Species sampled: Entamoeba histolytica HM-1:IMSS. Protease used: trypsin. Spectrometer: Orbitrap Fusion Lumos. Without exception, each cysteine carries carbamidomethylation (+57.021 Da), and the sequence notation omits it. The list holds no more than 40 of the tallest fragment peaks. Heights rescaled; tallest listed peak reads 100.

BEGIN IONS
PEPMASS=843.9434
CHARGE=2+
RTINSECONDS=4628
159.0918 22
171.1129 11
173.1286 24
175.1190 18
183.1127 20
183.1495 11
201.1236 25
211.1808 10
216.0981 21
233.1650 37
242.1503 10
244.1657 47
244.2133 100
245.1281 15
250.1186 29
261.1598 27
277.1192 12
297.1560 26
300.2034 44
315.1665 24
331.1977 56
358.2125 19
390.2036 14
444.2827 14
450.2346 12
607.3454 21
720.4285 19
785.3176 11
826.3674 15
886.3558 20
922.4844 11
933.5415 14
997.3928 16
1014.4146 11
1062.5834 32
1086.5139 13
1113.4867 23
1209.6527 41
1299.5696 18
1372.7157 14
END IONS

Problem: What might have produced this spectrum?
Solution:
1. VTNYFENVLYISPK: 0.99

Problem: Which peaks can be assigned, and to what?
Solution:
a2	173.1286
b2-H2O	183.1127
b2	201.1236
internal TN	216.0981
y2	244.1657
internal FE	277.1192
b3-H2O	297.1560
b3	315.1665
y3	331.1977
y4	444.2827
y5	607.3454
y6	720.4285
y8	933.5415
y9	1062.5834
y10	1209.6527
y11	1372.7157

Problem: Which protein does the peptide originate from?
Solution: Serine/threonine kinase 3, putative (EHI_162340, B1N4A5), residues 165 to 178.

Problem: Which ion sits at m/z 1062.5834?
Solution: The ion at m/z 1062.5834 is y9, corresponding to the last 9 residues (ENVLYISPK), charge 1+.